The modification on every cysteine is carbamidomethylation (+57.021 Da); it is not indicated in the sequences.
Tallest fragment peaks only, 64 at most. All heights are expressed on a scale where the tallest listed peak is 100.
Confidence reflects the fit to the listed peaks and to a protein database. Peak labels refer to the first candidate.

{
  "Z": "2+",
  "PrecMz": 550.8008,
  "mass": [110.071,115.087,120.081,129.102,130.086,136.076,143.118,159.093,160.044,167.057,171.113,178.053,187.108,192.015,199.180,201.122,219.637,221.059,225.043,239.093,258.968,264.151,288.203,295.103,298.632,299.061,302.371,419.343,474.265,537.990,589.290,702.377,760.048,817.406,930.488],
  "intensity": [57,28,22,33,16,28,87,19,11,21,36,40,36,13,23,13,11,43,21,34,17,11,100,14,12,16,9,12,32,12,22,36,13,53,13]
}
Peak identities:
- y2+ +IR, 288.203
- y4+ +AD, 474.265
- y5+ +D, 589.290
- y6+ +L, 702.377
- y7+ +D, 817.406
- y8+ +L, 930.488
- b2+ +GL, 171.113
- a2+, 143.118
First choice: GLLDLDADIR
Assignment confidence: very high
PTMs: none; Precursor error: -0.3 ppm; Backbone bonds with an ion: 6 of 9; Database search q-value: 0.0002; Measured neutral mass: 1099.587 Da; Order taken from the database: G1-L2, A7-D8, I9-R10

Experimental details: Digestion protease: trypsin. Acquisition was done on Orbitrap Fusion. The peak lists were processed by MaxQuant, which moves fragments of known charge to their 1+ m/z.